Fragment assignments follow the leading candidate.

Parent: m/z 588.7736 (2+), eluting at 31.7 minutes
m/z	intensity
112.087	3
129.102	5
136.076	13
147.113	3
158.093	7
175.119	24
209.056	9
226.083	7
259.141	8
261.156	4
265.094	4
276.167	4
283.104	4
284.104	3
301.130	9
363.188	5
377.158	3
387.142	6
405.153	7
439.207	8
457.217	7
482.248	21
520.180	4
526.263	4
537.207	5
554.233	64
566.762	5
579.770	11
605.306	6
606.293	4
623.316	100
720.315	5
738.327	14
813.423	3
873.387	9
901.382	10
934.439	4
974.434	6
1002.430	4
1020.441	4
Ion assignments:
  112.09 immonium R-NH3
  136.08 immonium Y
  158.09 y1-NH3
  175.12 y1
  209.06 b2-NH3
  226.08 b2
  259.14 y2-NH3
  265.09 b3-H2O
  276.17 y2
  283.10 b3
  439.21 b4
  526.26 y4
  537.21 b5-NH3
  554.23 b5
  579.77 precursor-H2O++
  605.31 y5-H2O
  606.29 y5-NH3
  623.32 y5
  873.39 a8
  901.38 b8
  934.44 y8-NH3
  974.43 a9
  1002.43 b9
Plausible peptides:
- (-17.03)-QNGRDPSYTR (0.99)
Mods: cyclisation to pyroglutamate on the N-terminus; Elemental formula: C48H73N17O18; Theoretical neutral mass: 1175.5319 Da; Error: +0.6 ppm; Backbone bonds with an ion: 7 of 9; Protein: Outer membrane protein, OMP85 family (HMPREF0397_1768, D5REY3); Protein positions: 640-649

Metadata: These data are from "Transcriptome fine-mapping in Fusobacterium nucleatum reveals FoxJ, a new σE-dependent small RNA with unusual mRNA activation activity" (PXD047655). Taxonomy: Fusobacterium nucleatum subsp. nucleatum ATCC 23726. Recorded for this sample: strain: ATCC 23726; material: cells; genome: NZ_CP028109.1. Digested with trypsin. Fragmentation was carried out by HCD, with Orbitrap Fusion as the instrument.